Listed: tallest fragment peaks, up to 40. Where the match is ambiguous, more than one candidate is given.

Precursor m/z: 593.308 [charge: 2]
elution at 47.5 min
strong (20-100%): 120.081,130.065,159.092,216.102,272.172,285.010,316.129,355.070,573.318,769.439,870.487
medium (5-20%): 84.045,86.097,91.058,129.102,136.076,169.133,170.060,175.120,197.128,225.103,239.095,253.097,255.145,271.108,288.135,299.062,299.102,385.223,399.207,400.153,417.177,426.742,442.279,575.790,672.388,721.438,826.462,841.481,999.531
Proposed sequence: WETPVMAVPR
Estimated confidence: 99%
Modified residues: none
Elemental formula: C54H84N14O14S
Theoretical neutral mass: 1184.6012 Da
Share of listed intensity explained: 57%
Bond coverage: 8 of 9
Organism: Frankia alni
Neutral mass: 1184.601 Da
Residues whose order the peaks leave open: A7-V8
Ions assigned:
175.120,y1
272.172,y2
442.279,y4
573.318,y5
672.388,y6
769.439,y7
385.223,y7++
870.487,y8
999.531,y9
316.129,b2
417.177,b3
255.145,y2-NH3
426.742,y8-H2O++
288.135,a2
169.133,PV-CO internal
197.128,PV internal
399.207,PVMA internal
84.045,E-H2O immonium
159.092,W immonium

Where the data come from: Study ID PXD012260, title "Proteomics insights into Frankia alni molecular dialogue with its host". Sample from Frankia alni ACN14a. Sample details: strain: ACN14a. Digestion: trypsin. Data acquired on Q Exactive.